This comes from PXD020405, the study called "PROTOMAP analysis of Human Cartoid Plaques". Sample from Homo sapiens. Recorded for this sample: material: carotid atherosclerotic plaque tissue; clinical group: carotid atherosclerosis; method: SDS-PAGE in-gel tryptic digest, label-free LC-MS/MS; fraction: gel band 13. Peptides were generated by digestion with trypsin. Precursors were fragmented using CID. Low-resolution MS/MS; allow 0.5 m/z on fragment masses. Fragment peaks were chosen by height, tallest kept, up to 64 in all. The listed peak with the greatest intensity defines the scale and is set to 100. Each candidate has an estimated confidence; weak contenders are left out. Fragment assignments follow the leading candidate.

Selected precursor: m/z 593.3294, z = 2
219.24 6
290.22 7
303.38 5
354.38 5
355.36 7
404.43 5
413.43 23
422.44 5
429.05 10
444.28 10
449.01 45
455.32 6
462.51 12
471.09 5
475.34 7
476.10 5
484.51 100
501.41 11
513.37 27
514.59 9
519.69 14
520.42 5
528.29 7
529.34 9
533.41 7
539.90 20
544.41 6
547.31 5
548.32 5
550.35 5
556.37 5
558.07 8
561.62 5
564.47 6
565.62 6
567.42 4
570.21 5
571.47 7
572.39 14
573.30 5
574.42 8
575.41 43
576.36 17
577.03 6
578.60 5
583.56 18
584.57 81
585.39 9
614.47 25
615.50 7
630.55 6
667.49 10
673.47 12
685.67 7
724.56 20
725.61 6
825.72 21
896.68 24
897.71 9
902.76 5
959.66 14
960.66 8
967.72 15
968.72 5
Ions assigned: 484.51 (y10^2), 584.57 (precursor-H2O^2), 449.01 (y9^2), 896.68 (y9), 967.72 (y10), 444.28 (b5), 897.71 (y9+i), 529.34 (a6), 290.22 (b3), 219.24 (b2), 455.32 (y5-H2O), 303.38 (y3), 968.72 (y10+i)
Match: M(+15.99)AAPGLRLGAGR
Certainty: very high, 98%
PTMs: oxidation on M1
Formula: C49H88N18O14S
Calculated monoisotopic mass: 1184.6448 Da
Matched intensity: 38%
Bonds covered: 4 of 11
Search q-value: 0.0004
Source protein: GTP-binding protein 8 (GTPBP8, Q8N3Z3)
Residues: 1-12
Taxon: Homo sapiens